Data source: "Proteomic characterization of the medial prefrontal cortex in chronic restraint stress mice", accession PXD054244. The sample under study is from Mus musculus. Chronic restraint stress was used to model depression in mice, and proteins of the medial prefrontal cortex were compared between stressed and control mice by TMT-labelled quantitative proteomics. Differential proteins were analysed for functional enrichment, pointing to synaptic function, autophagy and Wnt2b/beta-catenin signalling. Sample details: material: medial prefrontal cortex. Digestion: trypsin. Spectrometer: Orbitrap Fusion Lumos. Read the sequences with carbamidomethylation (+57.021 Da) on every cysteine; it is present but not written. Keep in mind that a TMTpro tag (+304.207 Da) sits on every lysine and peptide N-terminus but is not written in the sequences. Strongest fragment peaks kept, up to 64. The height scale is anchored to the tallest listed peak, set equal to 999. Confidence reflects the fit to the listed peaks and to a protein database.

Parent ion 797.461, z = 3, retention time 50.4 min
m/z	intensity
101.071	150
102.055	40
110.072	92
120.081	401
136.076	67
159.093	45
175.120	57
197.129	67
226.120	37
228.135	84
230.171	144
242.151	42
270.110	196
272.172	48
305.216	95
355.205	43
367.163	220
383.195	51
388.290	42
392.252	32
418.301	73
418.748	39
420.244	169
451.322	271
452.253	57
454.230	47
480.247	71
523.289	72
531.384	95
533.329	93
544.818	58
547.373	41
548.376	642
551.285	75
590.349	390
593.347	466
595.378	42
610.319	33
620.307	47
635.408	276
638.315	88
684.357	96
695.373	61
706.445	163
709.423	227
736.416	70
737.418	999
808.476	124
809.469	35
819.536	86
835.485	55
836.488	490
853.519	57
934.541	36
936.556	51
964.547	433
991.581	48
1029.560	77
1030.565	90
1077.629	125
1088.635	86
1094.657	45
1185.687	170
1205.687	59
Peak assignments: 451.322 y1, 548.376 y2, 635.408 y3, 706.445 y4, 819.536 y5, 991.581 y7, 1088.635 y8, 544.818 y8^2, 1185.687 y9, 593.347 y9^2, 420.244 b1, 533.329 b2, 590.349 b3, 737.418 b4, 836.488 b5, 964.547 b6, 1077.629 b7, 1205.687 b8, 392.252 a1, 709.423 a4, 936.556 a6, 226.120 int QP, 228.135 int VQ, 242.151 int QL, 270.110 int PGD, 367.163 int PPGD, 383.195 int PGDL, 454.230 int PGDLA, 480.247 int PPGDL, 551.285 int PPGDLA, 101.071 immonium Q, 120.081 immonium F, 305.216 tag ion
Top hit: DLGFVQLQPPGDLASPK
Probability correct: 99%
Modified residues: only the fixed ones | Molecular formula: C97[13C]14H178N22[15N]4O31 | Calculated mass: 2389.3502 Da | Intensity explained: 77% | Bonds covered: 15 of 16 | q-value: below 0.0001 | Species: Mus musculus | Measured neutral mass: 2389.361 Da | Order taken from the database: G11-D12